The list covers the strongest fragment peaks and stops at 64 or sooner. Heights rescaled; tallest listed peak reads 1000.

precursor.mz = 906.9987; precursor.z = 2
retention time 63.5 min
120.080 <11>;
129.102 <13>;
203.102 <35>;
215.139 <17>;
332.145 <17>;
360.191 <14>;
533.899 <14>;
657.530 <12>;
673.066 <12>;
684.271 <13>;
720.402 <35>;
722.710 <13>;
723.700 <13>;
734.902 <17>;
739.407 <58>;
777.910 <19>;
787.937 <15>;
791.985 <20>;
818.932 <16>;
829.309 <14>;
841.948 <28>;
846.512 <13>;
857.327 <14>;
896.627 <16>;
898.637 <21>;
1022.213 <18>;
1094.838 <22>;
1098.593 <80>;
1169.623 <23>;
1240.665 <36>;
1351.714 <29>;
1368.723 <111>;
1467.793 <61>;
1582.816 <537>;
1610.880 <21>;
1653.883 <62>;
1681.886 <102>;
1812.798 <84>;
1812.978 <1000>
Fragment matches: b6 (739.407) | b9 (1098.593) | b10 (1169.623) | b11 (1240.665) | b12 (1368.723) | b13 (1467.793) | b14 (1582.816) | b15 (1681.886) | a15 (1653.883) | precursor (1812.978) | PYV internal (360.191)
Rank 1: [-17.0265]-QTERLKPYVAAQVDVL (99%)
PTMs: cyclisation to pyroglutamate on the N-terminus; Molecular formula: C82H133N21O25; Precursor mass error: +2.6 ppm; Explained intensity: 78%; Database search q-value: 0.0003; From protein: Receptor-type tyrosine-protein phosphatase F (PTPRF, A7MBJ4); Protein's organism: Bos taurus

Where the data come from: Biological source: Bos taurus. Protease digestion: not performed.